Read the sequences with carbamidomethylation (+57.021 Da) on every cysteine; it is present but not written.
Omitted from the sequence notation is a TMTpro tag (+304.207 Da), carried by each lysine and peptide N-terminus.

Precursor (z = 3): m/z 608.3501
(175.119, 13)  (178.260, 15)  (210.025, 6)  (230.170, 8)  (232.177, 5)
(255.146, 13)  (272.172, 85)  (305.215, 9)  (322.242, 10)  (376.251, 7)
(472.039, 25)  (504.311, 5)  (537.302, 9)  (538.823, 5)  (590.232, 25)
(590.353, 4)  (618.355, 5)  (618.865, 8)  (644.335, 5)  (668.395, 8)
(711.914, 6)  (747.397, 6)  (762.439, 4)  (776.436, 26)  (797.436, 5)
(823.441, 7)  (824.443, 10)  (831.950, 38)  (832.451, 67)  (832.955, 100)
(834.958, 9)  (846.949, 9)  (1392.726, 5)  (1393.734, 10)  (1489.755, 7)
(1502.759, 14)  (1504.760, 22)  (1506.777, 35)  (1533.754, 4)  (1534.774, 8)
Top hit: AQNEKGVSEPR - 99%
Elemental formula: C65[13C]14H133N19[15N]4O25
Theoretical neutral mass: 1822.0194 Da
Backbone bonds with an ion: 10 of 10
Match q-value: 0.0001
What each peak is: 175.12 = y1, 255.15 = y2-NH3, 272.17 = y2, 305.22 = whole tag, 376.25 = b1, 504.31 = b2, 538.82 = y7^2+, 590.35 = b5^2+, 618.36 = b3, 618.87 = b6^2+, 644.34 = y6, 668.40 = b7^2+, 711.91 = b8^2+, 747.40 = b4, 776.44 = b9^2+

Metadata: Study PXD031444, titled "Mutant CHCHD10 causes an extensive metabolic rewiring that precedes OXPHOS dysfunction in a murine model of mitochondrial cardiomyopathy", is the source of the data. The material is from Mus musculus. Sample details: material: heart. Peptides were generated by digestion with trypsin. The fragmentation method was HCD, and the measurements were made on Orbitrap Fusion Lumos.